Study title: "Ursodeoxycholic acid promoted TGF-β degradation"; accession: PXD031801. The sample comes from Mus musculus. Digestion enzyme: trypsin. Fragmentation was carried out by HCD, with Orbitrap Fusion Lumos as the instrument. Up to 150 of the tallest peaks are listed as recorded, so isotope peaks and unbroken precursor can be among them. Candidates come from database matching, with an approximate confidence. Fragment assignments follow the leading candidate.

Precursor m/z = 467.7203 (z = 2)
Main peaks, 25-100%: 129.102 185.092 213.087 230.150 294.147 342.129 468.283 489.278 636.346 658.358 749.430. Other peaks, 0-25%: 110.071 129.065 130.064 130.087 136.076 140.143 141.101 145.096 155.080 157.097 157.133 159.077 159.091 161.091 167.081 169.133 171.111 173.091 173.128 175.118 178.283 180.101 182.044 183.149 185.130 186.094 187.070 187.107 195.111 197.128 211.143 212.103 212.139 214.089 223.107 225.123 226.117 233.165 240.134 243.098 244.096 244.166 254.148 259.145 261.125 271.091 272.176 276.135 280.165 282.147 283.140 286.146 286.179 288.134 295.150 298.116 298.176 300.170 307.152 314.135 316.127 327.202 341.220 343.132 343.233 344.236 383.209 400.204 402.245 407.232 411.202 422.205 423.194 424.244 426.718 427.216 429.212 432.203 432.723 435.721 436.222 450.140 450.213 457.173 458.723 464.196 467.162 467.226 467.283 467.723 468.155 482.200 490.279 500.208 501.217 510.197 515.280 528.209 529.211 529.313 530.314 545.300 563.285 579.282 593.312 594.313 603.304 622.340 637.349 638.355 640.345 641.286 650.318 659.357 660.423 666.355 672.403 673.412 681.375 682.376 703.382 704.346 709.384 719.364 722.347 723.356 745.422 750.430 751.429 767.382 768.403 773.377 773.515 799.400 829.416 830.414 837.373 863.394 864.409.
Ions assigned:
m/z 294.147: y2 +M[Oxidation]K
m/z 407.232: y3 +L
m/z 593.312: y4 +W
m/z 722.347: y5 +E
m/z 837.373: y6 +D
m/z 213.087: b2 +[Delta:H(2)C(2)]-AD
m/z 342.129: b3 +E
m/z 528.209: b4 +W
m/z 641.286: b5 +L
m/z 129.102: y1-H2O
m/z 130.087: y1-NH3
m/z 230.150: y2-CH4SO
m/z 276.135: y2-H2O
m/z 343.233: y3-CH4SO
m/z 529.313: y4-CH4SO
m/z 658.358: y5-CH4SO
m/z 704.346: y5-H2O
m/z 773.377: y6-CH4SO
m/z 510.197: b4-H2O
m/z 185.092: a2
m/z 314.135: a3
m/z 435.721: p-CH4SO(2+)
m/z 467.723: p(2+)
m/z 411.202: internal EWL-H2O
m/z 429.212: internal EWL
m/z 159.091: immonium W
m/z 186.094: a2 M+1
m/z 214.089: b2 M+1
m/z 295.150: y2 M+1
m/z 343.132: b3 M+1
m/z 344.236: y3-CH4SO M+1
m/z 436.222: p-CH4SO(2+) M+1
m/z 529.211: b4 M+1
m/z 530.314: y4-CH4SO M+1
m/z 594.313: y4 M+1
m/z 659.357: y5-CH4SO M+1
m/z 723.356: y5 M+1
Interpretation: [Delta:H(2)C(2)]-ADEWLM[Oxidation]K
Chance of being right: 0.85
Calculated mass: 933.4266 Da
Precursor mass error: -0.6 ppm
Matched intensity: 43%
Bond coverage: 5 of 6
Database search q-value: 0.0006
Observed mass: 933.426 Da
Residues whose order the peaks leave open: M6-K7